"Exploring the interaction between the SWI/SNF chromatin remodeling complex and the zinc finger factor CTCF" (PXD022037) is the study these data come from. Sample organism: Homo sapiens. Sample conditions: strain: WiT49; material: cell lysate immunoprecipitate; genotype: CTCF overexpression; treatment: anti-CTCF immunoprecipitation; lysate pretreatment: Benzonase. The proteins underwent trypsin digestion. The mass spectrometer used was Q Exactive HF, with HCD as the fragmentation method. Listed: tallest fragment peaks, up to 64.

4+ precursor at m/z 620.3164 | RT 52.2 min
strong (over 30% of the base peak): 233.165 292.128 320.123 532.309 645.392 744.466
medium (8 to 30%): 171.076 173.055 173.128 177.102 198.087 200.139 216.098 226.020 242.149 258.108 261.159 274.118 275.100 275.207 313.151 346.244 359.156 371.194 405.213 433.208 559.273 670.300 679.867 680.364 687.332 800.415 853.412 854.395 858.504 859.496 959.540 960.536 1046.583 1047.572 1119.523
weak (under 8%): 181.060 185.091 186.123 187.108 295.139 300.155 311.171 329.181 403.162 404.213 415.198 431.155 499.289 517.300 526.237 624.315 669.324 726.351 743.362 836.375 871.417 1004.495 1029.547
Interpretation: N[Deamidated]GFIQSLKDDPSQSTN[Deamidated]VLGEAKK
Match confidence: 0.50
Alternative assignments: N[Deamidated]GFIQSLKDDPSQSTNVLGEAKK via the M+1 peak (0.35); N[Deamidated]GFIQSLKDDPSQ[Deamidated]STNVLGEAKK (0.10)
Neutral mass: 2477.236 Da
Fragment ions (top candidate): b2 173.055, int. PS 185.091, int. QS-18 198.087, int. AK 200.139, int. QS 216.098, int. FI-28 233.165, int. IQ 242.149, int. GEA 258.108, int. FI 261.159, y2 275.207, a3 292.128, int. PSQ-18 295.139, int. LGE 300.155, int. IQS-18 311.171, int. PSQ 313.151, b3 320.123, int. IQS 329.181, y3 346.244, int. KDD 359.156, int. LGEA 371.194, a4 405.213, b4-18 415.198, b4 433.208, y5 532.309, y6 645.392, y13^2 680.364, b7-18 743.362, y7 744.466, y8 859.496, y9 960.536, b9 1004.495, y10-18 1029.547, y10 1047.572, b10 1119.523